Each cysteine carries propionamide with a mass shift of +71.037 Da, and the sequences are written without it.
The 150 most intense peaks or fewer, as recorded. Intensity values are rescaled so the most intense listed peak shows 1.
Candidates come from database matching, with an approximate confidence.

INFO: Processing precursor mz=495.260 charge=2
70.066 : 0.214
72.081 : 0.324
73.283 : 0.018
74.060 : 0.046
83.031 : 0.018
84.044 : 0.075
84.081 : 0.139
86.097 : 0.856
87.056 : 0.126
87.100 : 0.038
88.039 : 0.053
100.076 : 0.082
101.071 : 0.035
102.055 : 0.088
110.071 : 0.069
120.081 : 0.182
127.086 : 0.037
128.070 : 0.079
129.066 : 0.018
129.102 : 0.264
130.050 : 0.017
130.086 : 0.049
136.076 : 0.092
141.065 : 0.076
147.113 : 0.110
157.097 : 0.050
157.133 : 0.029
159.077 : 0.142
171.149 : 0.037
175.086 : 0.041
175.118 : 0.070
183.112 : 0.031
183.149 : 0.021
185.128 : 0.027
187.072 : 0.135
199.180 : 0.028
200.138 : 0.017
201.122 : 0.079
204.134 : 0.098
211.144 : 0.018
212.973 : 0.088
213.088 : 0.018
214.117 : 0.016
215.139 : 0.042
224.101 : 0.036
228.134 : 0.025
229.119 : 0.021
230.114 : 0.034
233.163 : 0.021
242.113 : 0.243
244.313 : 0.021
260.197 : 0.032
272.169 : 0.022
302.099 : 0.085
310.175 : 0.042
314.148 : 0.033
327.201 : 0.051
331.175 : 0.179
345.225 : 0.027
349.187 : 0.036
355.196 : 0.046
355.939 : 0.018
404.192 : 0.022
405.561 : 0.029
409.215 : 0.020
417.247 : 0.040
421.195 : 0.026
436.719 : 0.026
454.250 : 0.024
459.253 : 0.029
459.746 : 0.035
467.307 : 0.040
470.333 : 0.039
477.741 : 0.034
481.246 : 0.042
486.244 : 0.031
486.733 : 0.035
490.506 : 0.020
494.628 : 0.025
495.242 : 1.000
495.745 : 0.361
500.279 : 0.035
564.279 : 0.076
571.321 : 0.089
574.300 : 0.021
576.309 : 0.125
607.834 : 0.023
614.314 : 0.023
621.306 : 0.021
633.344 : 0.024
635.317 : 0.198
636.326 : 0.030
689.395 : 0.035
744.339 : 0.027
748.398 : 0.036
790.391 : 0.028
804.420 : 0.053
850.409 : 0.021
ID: [Formyl]-VNLAM[Oxidation]NVGK 90%
Modifications: formylation on the N-terminus and oxidation on M5 | Chemical formula: C41H72N12O14S | Calculated monoisotopic mass: 988.5012 Da | Matched intensity: 39% | Backbone bonds with an ion: 7 of 8
Marked peaks: Imm-V at 72.081, Imm-K-NH3 at 84.081, Imm-L/I at 86.097, Imm-N at 87.056, Imm-L/I 13C at 87.100, a1+ at 100.076, b1+ at 128.070, y1-H2O+ at 129.102, y1-NH3+ at 130.086, y1+ at 147.113, y2+ at 204.134, a2+ at 214.117, b2-H2O+ at 224.101, b2+ at 242.113, a3+ at 327.201, b3+ at 355.196, y4+ at 417.247, y5-CH4SO+ at 500.279, y5+ at 564.279, y6-CH4SO+ at 571.321, y6+ at 635.317, y6+ 13C at 636.326, y7+ at 748.398

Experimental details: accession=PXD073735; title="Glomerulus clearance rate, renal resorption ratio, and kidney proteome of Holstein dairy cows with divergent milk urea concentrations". Species of origin: Bos taurus. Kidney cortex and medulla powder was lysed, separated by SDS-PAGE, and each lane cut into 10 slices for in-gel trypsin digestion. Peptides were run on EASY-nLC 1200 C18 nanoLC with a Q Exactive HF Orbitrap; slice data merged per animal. The sample: strain: German Holstein; material: kidney cortex and medulla; medium: total mixed ration, 15% crude protein. Digestion enzyme: trypsin. Which instrument? Q Exactive HF.